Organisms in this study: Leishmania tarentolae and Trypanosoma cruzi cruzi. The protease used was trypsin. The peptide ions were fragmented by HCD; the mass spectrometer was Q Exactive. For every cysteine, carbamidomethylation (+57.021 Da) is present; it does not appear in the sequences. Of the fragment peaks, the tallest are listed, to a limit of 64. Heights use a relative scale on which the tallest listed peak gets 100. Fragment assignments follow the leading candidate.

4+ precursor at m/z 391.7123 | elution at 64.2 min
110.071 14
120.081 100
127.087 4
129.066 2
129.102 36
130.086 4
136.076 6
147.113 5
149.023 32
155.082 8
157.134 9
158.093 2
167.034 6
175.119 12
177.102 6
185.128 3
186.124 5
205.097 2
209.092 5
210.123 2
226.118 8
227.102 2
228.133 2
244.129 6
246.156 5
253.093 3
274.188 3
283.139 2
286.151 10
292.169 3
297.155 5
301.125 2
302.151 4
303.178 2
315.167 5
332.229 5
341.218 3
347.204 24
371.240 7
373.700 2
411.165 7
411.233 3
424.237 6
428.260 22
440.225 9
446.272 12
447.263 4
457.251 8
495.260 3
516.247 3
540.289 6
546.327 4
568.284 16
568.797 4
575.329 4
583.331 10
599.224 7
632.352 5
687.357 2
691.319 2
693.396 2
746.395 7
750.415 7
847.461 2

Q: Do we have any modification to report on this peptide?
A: Negative.

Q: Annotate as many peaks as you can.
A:
120.081 → immonium F
347.204 → y3
428.260 → y4-H2O
110.071 → immonium H
175.119 → y1
446.272 → y4
583.331 → y5
157.134 → AL-CO internal
226.118 → b2-H2O
746.395 → y6
244.129 → b2
136.076 → immonium Y
315.167 → b3
246.156 → y2
297.155 → b3-H2O
568.797 → y9^2+
495.260 → y8^2+
185.128 → AL internal
292.169 → y5^2+
158.093 → y1-NH3
227.102 → b2-NH3
373.700 → y6^2+

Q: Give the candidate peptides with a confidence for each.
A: DKALFDKYHVTAR (99%)

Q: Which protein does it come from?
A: Uncharacterized protein (LtaPh_2710600, A0A640KKI3, Leishmania tarentolae), residues 935 to 947.

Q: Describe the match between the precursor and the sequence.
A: The calculated m/z is 391.7124, so the error is -0.3 ppm.

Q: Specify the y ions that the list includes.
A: y1, y2, y3, y4, y5, y6, y8 and y9.